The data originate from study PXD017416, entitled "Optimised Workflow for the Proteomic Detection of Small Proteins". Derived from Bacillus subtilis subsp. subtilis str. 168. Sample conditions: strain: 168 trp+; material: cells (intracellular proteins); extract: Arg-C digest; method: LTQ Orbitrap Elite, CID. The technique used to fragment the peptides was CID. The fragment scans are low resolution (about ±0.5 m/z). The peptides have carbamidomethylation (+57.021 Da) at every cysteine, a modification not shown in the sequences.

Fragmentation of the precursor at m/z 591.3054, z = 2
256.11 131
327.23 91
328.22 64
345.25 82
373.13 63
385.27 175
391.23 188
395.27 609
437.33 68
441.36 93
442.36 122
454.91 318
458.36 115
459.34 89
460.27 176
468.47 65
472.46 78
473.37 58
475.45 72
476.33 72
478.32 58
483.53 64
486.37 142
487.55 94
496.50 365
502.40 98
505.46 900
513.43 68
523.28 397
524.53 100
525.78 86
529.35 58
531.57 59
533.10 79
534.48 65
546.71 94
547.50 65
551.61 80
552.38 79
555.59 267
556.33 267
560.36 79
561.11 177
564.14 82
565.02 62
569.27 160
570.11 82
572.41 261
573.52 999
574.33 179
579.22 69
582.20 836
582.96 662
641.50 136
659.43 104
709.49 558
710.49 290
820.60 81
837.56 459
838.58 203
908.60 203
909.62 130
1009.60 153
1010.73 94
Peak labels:
327.23,b4-H2O
345.25,b4
395.27,y3
454.91,y7^2
473.37,b5
505.46,y8^2 or y4-H2O
523.28,y4
582.20,p-H2O^2
659.43,b6
709.49,y5
710.49,y5 13C
837.56,y6
838.58,y6 13C
908.60,y7
909.62,y7 13C
1009.60,y8
1010.73,y8 13C
Sequences that fit:
1) ATTAQWKGYR 99%
Modifications: none | Elemental formula: C53H80N16O15 | Calculated mass: 1180.5989 Da | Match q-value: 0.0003 | From protein: Elongation factor G (fusA, P80868) | Species: Bacillus subtilis | Termini: one end was not made by the enzyme